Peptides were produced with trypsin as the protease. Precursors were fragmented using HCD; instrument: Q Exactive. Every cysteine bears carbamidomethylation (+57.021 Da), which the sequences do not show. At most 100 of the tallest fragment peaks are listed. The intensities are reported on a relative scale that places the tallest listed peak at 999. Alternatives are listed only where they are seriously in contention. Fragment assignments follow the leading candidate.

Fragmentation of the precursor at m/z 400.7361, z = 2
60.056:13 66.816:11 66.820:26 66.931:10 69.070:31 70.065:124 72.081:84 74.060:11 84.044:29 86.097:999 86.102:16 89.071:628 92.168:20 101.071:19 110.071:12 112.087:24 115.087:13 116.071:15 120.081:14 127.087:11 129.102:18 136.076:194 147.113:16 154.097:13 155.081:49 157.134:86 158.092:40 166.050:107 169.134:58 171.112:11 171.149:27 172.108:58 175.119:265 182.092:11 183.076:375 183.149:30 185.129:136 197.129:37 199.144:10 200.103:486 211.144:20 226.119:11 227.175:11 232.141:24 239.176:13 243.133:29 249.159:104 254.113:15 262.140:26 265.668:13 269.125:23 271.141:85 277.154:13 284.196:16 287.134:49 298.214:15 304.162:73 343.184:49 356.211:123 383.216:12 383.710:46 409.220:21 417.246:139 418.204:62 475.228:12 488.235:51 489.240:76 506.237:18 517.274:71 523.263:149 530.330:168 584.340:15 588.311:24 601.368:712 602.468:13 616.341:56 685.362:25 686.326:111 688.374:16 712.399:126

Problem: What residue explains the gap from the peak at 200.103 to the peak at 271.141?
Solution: The separation is 71.038, consistent with alanine (A) at residue mass 71.037.

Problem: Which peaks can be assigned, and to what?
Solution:
* 86.097 = L/I immonium
* 601.368 = y5
* 200.103 = b2
* 183.076 = b2-NH3
* 175.119 = y1
* 530.330 = y4
* 417.246 = y3
* 185.129 = int(AL)
* 712.399 = y6-NH3
* 356.211 = y6-H2O^2+
* 157.134 = int(AL-CO)
* 271.141 = b3
* 304.162 = y2
* 172.108 = a2
* 287.134 = y2-NH3
* 158.092 = y1-NH3
* 84.044 = E-H2O immonium
* 243.133 = int(LE)
* 112.087 = R-NH3 immonium
* 101.071 = Q immonium
* 298.214 = int(ALL)
* 254.113 = b3-NH3
* 584.340 = y5-NH3
* 265.668 = y4^2+
* 182.092 = b2-H2O
* 227.175 = int(LL)

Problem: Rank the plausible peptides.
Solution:
- AQALLER, probability 98%

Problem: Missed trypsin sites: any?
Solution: Zero missed sites.

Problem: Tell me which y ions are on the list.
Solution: y1, y2, y3, y4 and y5.

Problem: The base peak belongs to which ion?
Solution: m/z 86.097 is L/I immonium: the immonium ion of leucine or isoleucine.

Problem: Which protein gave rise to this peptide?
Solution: Alpha-internexin (Ina, P46660), residues 162 to 168.